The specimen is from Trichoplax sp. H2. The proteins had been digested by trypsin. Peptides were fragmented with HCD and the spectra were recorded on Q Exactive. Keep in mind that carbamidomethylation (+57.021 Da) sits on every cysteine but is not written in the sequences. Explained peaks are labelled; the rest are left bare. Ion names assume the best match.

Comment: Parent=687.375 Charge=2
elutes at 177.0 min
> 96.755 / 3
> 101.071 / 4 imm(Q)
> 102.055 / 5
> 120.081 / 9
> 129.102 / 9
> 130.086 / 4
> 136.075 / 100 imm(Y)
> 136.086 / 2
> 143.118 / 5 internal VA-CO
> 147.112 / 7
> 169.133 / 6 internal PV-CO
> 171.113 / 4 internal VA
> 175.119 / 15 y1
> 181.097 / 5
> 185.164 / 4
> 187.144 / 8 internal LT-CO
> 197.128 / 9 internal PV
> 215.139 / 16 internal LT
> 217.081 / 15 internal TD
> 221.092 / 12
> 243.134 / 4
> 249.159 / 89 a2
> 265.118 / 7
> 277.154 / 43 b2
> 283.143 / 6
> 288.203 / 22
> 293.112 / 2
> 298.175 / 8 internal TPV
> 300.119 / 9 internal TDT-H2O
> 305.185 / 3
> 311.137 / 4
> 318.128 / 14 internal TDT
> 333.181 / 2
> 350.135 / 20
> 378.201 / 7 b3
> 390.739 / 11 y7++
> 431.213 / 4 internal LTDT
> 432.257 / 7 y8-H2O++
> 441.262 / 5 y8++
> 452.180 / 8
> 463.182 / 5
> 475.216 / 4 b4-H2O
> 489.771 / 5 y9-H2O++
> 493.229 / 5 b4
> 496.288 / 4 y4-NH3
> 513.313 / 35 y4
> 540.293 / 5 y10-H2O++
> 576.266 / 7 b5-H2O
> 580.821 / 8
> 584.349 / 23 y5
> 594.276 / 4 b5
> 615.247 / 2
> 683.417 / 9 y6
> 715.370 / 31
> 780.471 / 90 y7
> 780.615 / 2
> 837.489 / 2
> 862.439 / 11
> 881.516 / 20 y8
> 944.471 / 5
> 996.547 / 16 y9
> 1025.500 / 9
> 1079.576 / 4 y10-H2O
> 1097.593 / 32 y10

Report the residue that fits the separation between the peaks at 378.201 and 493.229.
A residue mass of 115.027, that of aspartate (D), matches the observed gap of 115.028.

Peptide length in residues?
Residue count: 12.

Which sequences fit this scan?
* YLTDTPVAPLQR (near certain)
Likely co-fragmented peptide: YGEYFPGTGDIR [z=2] - b2 = 221.092; y2 = 288.203; b3 = 350.135; y7 = 715.370; y8 = 862.439; y9 = 1025.500